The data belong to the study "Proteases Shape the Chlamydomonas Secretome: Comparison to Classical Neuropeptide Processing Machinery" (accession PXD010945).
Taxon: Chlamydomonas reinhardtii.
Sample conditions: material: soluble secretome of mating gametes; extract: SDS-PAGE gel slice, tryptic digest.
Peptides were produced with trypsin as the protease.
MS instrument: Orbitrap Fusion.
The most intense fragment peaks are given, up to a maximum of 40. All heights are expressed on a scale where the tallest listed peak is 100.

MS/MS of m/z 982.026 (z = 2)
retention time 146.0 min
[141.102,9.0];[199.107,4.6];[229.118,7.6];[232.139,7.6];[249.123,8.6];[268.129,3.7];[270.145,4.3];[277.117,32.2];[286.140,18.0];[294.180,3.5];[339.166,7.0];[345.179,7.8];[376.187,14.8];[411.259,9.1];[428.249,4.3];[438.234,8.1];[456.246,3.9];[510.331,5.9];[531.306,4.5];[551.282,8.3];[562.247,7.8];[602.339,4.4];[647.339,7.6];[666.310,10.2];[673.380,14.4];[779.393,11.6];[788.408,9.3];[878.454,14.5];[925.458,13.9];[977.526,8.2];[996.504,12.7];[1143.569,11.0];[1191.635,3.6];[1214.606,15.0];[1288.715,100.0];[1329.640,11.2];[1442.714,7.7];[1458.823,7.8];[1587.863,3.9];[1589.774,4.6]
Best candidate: FEVEGIPTLVVLDEQFK (0.99)
Elemental formula: C92H143N19O28 | Bond coverage: 11 of 16 | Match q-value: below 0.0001 | Protein: Thioredoxin domain-containing protein (CHLRE_02g094100v5, A8I9L1) | Taxon: Chlamydomonas reinhardtii | Stretches of unproven order: F1-E2, P7-L9, E14-Q15, F16-K17
Annotation: 199.11 = int. PT, 229.12 = int. EV, 249.12 = a2, 268.13 = int. VEG-H2O, 277.12 = b2, 286.14 = int. VEG, 294.18 = y2, 376.19 = b3, 411.26 = int. PTLV, 510.33 = int. PTLVV, 551.28 = y4, 562.25 = b5, 666.31 = y5, 779.39 = y6, 878.45 = y7, 977.53 = y8, 1288.72 = y11, 1458.82 = y13, 1587.86 = y14